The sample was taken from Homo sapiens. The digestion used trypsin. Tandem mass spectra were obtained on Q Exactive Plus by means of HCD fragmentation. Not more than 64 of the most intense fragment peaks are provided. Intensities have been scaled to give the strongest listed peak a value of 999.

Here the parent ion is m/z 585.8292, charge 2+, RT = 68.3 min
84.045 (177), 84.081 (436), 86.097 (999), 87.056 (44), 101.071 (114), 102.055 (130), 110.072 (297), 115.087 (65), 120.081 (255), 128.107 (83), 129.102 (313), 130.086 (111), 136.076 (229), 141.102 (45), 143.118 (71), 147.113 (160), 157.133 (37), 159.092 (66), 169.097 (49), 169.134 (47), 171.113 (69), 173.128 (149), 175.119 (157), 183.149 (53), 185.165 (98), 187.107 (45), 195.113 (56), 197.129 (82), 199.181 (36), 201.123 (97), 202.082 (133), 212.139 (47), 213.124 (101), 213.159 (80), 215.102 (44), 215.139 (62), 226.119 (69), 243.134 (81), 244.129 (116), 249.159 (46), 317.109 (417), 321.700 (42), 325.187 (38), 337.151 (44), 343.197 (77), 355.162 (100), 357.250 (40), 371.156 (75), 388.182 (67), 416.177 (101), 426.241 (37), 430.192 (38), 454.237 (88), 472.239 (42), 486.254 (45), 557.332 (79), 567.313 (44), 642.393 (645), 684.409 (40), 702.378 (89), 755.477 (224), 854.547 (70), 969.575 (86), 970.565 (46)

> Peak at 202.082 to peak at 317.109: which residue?
Observed difference: 115.027. Matching residue: aspartate (D). Residue mass: 115.027.

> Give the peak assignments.
175.119  y1
642.393  y6
321.700  y6(2+)
755.477  y7
854.547  y8
969.575  y9
202.082  b2
317.109  b3
416.177  b4
388.182  a4
86.097  immonium L/I
87.056  immonium N

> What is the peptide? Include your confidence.
1. SNDVLPVITGR	confident